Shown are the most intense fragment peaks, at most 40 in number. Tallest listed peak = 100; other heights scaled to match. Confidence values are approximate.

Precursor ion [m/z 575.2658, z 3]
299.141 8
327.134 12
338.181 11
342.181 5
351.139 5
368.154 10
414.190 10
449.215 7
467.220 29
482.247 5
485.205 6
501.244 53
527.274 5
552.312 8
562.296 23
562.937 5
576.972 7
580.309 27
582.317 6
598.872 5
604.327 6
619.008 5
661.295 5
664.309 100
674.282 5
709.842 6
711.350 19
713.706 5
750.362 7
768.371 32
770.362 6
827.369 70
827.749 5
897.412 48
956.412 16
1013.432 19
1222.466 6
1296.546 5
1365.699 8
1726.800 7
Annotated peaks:
501.244  y3 +YYR
664.309  y4 +Y
827.369  y5 +Y
414.190  y5++
956.412  y6 +E
1013.432  y7 +G
338.181  b3 +VHT
467.220  b4 +E
580.309  b5 +L
711.350  b6 +M
768.371  b7 +G
897.412  b8 +E
449.215  b8++
562.296  b5-H2O
750.362  b7-H2O
552.312  a5
299.141  int. YY-CO
327.134  int. YY
368.154  int. HTE
Best match: VHTELMGEYYYYR, probability 0.98
Theoretical neutral mass: 1722.7712 Da | Matched intensity: 81% | Taxon: Mus musculus | Precursor neutral mass: 1722.776 Da | Stretches of unproven order: V1-T3, Y11-R13

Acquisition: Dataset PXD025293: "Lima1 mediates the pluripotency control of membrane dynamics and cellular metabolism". Species of origin: Mus musculus. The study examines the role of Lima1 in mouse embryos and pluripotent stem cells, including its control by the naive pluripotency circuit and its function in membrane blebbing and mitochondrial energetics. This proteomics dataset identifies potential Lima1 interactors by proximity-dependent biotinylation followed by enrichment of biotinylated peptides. Recorded for this sample: treatment: proximity-dependent biotinylation of Lima1 interactors; extract: anti-biotin antibody enrichment of biotinylated peptides. Peptides were generated by digestion with trypsin. Tandem mass spectra were obtained on timsTOF Pro. Note that fragments of known charge are reported as if singly charged.